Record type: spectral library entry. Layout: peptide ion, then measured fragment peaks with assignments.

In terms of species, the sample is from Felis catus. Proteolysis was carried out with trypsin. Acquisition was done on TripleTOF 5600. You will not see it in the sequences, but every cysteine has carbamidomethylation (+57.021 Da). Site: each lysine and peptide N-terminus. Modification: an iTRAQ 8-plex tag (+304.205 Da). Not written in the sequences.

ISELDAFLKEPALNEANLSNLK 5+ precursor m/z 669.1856
141.092	14	?
141.101	21	internal-PA-CO
143.099	16	?
143.110	25	?
145.105	35	?
147.112	13	?
149.119	15	?
169.098	26	internal-PA
201.184	62	?
203.183	21	?
205.189	18	?
217.082	13	internal-SE
219.195	45	?
221.193	16	?
223.203	18	?
228.134	15	internal-LN
244.095	18	?
305.210	48	tag ion
388.283	21	?
396.228	13	?
418.295	94	b1
451.317	100	y1
461.301	25	?
487.318	28	b2-H2O
505.334	16	b2
525.273	14	?
562.336	16	?
562.354	14	?
564.397	29	y2
634.369	86	b3
678.441	30	y3
747.468	28	b4
765.480	32	y4
862.460	32	?
862.487	92	b5
933.495	34	?
933.526	73	b6
1080.566	21	?
1080.610	21	?
1625.948	13	b9
ID confidence: firm, 99%

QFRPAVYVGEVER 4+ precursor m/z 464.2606
110.071	39	?
112.087	18	imm R-NH3
136.074	100	imm Y
139.088	16	?
141.095	23	?
143.105	23	?
145.103	20	?
147.111	16	?
157.097	22	?
158.095	26	y1-NH3
175.118	56	y1
183.148	19	?
201.181	55	?
203.182	25	?
205.191	19	?
219.190	53	?
229.126	19	?
272.174	20	?
304.162	19	y2
305.207	30	?
305.208	17	?
403.236	33	y3
433.264	28	b1
451.336	22	?
468.279	16	?
487.327	17	?
508.331	24	?
532.277	18	y4
589.281	30	?
589.303	49	y5
671.400	17	?
719.429	18	?
728.417	17	?
758.438	22	?
876.515	27	?
904.524	47	b5
975.596	70	?
975.617	24	?
1003.607	28	b6
1138.660	29	?
ID confidence: firm, 99%

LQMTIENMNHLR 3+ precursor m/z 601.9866
110.072	58	imm H
124.087	24	?
130.064	26	?
136.075	27	?
139.087	55	?
141.093	33	?
143.099	22	?
145.099	20	?
145.110	19	?
149.117	17	?
159.092	44	?
175.119	41	y1
197.128	23	?
201.183	43	?
203.185	23	?
205.190	16	?
219.195	29	?
243.135	19	?
305.202	32	?
305.216	26	?
404.280	46	?
418.291	100	b1
434.252	21	?
451.304	29	?
451.320	42	?
468.276	24	?
503.346	18	?
539.312	19	y4
546.354	76	b2
625.895	18	?
632.401	17	?
725.391	24	?
760.445	27	b4-H2O
784.378	24	y6
807.467	17	?
913.425	51	y7
951.646	22	?
958.518	17	?
1015.551	29	?
1127.572	19	y9
ID confidence: firm, 99%